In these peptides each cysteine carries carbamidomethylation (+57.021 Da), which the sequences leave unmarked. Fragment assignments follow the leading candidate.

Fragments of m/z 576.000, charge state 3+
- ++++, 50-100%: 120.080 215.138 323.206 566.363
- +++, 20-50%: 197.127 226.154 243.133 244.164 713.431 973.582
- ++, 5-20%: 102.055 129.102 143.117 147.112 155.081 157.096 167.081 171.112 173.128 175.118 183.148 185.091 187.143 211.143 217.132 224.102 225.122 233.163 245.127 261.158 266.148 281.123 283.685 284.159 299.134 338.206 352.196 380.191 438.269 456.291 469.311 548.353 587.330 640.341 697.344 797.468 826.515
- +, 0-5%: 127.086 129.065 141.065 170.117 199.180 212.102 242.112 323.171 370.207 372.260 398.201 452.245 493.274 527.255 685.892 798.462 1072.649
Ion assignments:
  147.112 y1 +K
  244.164 y2 +P
  372.260 y3 +K
  469.311 y4 +P
  566.363 y5 +P
  283.685 y5^2
  713.431 y6 +F
  826.515 y7 +L
  973.582 y8 +F
  1072.649 y9 +V
  685.892 y13^2
  243.133 b2 +EL
  129.102 y1-H2O
  226.154 y2-H2O
  225.122 b2-H2O
  338.206 b3-H2O
  452.245 b5-H2O
  102.055 a1
  215.138 a2
  127.086 GP-CO internal
  143.117 LG-CO internal
  155.081 GP internal
  157.096 PS-CO internal
  167.081 PS-H2O internal
  171.112 LG internal
  185.091 PS internal
  212.102 GGP internal
  217.132 FP-CO internal
  224.102 GPS-H2O internal
  233.163 FL-CO internal
  242.112 GPS internal
  245.127 FP internal
  261.158 FL internal
  266.148 PSV-H2O internal
  284.159 PSV internal
  299.134 GGPS internal
  323.206 PPK internal
  120.080 immonium F
Peptide: ELLGGPSVFLFPPKPK
Confidence: likely
Lower-ranked matches: ELLGGPSVFIFPPKPK - long shot
The sequence fits with Ile and with Leu.
Precursor neutral mass: 1724.978 Da

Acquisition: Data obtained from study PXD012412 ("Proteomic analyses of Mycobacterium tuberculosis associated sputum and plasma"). Species listed for the study: Mycobacterium tuberculosis and Homo sapiens. Experimental condition: extract: FASP tryptic digest. Protease used: trypsin. Instrument used: Q Exactive. Fragmentation used: HCD.